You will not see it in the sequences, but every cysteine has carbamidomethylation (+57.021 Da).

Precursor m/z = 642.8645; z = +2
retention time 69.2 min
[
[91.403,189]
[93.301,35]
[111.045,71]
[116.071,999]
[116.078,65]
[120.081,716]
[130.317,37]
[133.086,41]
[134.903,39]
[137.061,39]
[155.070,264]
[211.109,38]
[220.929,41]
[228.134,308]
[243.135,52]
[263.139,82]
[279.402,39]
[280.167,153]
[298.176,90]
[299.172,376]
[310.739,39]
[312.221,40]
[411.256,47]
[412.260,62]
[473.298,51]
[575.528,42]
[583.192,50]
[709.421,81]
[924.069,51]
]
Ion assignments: 116.07 y1 +P; 263.14 y2 +F; 228.13 b2 +IN; 299.17 b3 +A; 412.26 b4 +L; 709.42 b7 +PSI; 211.11 b2-NH3; 243.14 int. IE; 280.17 int. LPS-H2O; 298.18 int. LPS; 120.08 F immonium
Candidate sequences: {"INALPSIIEAFP": "confident, 99%"}
PTMs: none
Calculated mass: 1283.7125 Da
Mass error: +1.5 ppm
Intensity explained: 71%
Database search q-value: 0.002
Measured neutral mass: 1283.714 Da
Order not fixed by the main ion series: I1-N2, P5-I7, I8-A10

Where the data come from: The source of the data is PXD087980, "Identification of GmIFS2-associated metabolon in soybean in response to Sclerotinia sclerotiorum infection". Origin (species): Glycine max. The study looks for proteins that associate with soybean isoflavone synthase 2 (GmIFS2) in stems infected with Sclerotinia sclerotiorum, to characterise the isoflavonoid metabolon linked to glyceollin biosynthesis. GmIFS2-YFP transgenic plants were pulled down with anti-GFP beads and compared with wild-type extracts spiked with recombinant YFP, with three biological replicates per group. The sample: strain: Williams 82; material: stem; genotype: GmIFS2-YFP transgenic; treatment: Sclerotinia sclerotiorum infection; extract: anti-GFP co-immunoprecipitation. Digest: trypsin. Acquisition instrument: Q Exactive.